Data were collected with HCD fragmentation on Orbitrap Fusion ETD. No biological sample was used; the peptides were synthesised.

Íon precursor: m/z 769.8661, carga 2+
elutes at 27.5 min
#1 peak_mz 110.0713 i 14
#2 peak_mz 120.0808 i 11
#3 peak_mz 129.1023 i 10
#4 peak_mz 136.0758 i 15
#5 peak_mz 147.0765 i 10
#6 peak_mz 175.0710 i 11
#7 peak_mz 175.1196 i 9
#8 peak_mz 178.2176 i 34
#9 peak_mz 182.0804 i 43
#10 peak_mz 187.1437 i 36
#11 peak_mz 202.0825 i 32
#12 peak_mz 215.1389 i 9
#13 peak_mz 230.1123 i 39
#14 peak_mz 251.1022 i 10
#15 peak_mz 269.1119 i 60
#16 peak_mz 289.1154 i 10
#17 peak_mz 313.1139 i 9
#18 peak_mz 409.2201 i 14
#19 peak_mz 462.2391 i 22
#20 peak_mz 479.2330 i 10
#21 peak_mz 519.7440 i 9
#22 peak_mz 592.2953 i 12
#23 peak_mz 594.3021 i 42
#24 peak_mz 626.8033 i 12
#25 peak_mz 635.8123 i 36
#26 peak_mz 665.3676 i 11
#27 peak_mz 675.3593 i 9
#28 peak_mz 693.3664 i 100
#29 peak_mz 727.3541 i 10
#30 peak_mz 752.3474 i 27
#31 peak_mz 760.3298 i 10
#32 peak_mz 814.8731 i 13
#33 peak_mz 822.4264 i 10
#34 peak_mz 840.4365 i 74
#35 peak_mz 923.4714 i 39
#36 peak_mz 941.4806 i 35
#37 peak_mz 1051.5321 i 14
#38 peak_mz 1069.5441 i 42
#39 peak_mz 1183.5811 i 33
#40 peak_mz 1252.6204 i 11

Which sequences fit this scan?
TIGHGQVFTQNSSY, 99%

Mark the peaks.
imm H	110.0713
imm F	120.0808
imm Y	136.0758
internal SS-CO	147.0765
internal SS	175.0710
y1	182.0804
a2	187.1437
internal NS	202.0825
b2	215.1389
internal TQ	230.1123
y2-H2O	251.1022
y2	269.1119
internal NSS	289.1154
b4	409.2201
b9-H2O(2+)	462.2391
b11(2+)	592.2953
b6	594.3021
b12-H2O(2+)	626.8033
b12(2+)	635.8123
a7	665.3676
b7-H2O	675.3593
b7	693.3664
b8-H2O	822.4264
b8	840.4365
b9-H2O	923.4714
b9	941.4806
b10-H2O	1051.5321
b10	1069.5441
b11	1183.5811
b12-H2O	1252.6204

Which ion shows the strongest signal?
m/z 693.3664 is assigned as b7, that is, the first 7 residues (TIGHGQV), charge 1+.